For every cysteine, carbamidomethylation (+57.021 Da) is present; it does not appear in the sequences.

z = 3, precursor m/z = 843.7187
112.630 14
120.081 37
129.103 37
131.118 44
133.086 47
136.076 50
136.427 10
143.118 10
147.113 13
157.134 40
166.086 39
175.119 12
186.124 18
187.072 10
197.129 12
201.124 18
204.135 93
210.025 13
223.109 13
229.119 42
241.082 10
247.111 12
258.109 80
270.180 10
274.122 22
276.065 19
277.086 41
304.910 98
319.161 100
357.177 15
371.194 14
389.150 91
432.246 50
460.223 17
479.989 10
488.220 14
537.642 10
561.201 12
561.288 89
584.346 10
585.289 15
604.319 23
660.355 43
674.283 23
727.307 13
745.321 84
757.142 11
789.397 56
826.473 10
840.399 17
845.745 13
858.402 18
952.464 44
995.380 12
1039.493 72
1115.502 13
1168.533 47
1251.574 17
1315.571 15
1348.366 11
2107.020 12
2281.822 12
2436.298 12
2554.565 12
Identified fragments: 147.11 y1 | 204.14 y2 | 319.16 y3 | 432.25 y4 | 561.29 y5 | 660.36 y6 | 789.40 y7 | 952.46 y8 | 1039.49 y9 | 1168.53 y10 | 1315.57 y11 | 274.12 b2 | 389.15 b3 | 488.22 b4 | 674.28 b6 | 745.32 b7 | 858.40 b8 | 1115.50 b10 | 129.10 y1-H2O | 186.12 y2-H2O | 1251.57 y11-CH4SO | 727.31 b7-H2O | 840.40 b8-H2O | 460.22 a4 | 187.07 int(GE) | 201.12 int(EV-CO) | 229.12 int(EV) | 247.11 int(VM[Oxidation]) | 258.11 int(QE) | 276.07 int(CD) | 277.09 int(M[Oxidation]E) | 357.18 int(QEV) | 371.19 int(IQE) | 136.08 imm. Y
Shortlist:
1. LCDVGEAIQEVM[Oxidation]ESYEVEIDGK, 99%
PTMs: oxidation on M12
Calculated monoisotopic mass: 2528.1298 Da
Intensity explained: 69%
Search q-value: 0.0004
Source protein: Methionine aminopeptidase 2 (METAP2, P50579)
Position in protein: 297-318
Organism: Homo sapiens
Neutral mass: 2528.134 Da
Order taken from the database: L1-C2, G5-E6, Q9-E10

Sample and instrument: Origin (species): Homo sapiens. The sample: strain: SW1353. Digestion was done with trypsin. Instrument for these spectra: Q Exactive HF.